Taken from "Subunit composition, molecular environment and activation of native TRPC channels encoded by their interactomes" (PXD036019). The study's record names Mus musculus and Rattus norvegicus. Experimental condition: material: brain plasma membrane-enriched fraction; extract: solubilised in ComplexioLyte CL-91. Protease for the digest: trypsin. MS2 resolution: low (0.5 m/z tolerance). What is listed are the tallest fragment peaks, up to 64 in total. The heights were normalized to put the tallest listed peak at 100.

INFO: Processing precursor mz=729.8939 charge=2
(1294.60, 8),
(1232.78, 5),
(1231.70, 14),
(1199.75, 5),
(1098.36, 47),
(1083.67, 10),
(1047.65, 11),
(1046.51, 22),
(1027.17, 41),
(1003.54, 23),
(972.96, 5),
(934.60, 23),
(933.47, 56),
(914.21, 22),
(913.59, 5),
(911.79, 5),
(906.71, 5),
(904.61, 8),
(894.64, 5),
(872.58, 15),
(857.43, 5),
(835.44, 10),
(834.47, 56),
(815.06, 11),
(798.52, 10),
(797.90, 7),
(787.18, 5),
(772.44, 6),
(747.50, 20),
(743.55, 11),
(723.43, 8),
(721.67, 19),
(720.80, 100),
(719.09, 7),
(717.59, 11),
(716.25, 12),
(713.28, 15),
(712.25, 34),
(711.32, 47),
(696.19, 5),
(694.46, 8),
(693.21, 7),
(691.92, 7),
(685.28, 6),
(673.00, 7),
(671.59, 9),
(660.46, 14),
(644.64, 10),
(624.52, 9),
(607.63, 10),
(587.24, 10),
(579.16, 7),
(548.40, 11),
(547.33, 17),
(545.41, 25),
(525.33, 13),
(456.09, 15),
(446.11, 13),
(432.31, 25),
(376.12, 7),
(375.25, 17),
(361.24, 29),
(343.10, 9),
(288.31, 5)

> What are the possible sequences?
* (pyro)-QC(cam)AIMEVVLATIK (0.90)

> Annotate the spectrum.
precursor-H2O^2+ = 720.80 | b10 = 1098.36 | b9 = 1027.17 | y3 = 361.24 | y5 = 545.41 | y4 = 432.31 | y9 = 1003.54 | b8 = 914.21 | b4 = 456.09 | y8 = 872.58 | b6 = 716.25 | y7 = 743.55 | b5 = 587.24 | y6 = 644.64 | b3 = 343.10 | b12-H2O = 1294.60 | b11 = 1199.75

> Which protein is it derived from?
Protein unc-13 homolog C (Unc13c, Q62770, Rattus norvegicus), residues 1964 to 1976.

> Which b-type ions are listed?
b3, b4, b5, b6, b8, b9, b10 and b11.

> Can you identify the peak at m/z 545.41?
For m/z 545.41, the assignment is y5: the last 5 residues (LATIK), charge 1+.

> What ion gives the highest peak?
The ion observed at m/z 720.80 is precursor-H2O^2+. It represents the whole peptide after loss of water.